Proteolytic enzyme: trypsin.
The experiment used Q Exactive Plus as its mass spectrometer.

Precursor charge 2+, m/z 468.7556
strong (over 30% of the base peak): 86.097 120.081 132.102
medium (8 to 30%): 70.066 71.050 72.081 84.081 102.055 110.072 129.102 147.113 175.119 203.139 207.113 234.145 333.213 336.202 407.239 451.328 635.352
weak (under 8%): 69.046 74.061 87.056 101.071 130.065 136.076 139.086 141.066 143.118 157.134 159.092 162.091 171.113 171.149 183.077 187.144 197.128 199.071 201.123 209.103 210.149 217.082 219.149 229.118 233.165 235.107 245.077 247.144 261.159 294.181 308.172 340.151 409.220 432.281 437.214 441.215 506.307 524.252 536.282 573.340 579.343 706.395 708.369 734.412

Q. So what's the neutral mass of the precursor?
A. Computed: 935.497 Da. Method: (m/z − 1.00728) × 2.

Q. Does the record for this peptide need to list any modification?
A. The answer is no.

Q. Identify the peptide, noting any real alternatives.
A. {"EDLFVVSK": 0.99}

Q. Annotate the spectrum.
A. imm L/I 86.097; imm F 120.081; imm V 72.081; y2 234.145; y1-H2O 129.102; y1 147.113; imm K-NH3 84.081; y3 333.213; a1 102.055; y4 432.281; int. DL-CO 201.123; b2 245.077; int. FV-CO 219.149; int. LF 261.159; int. FV 247.144; int. DL 229.118; b3-H2O 340.151; int. LF-CO 233.165; a2 217.082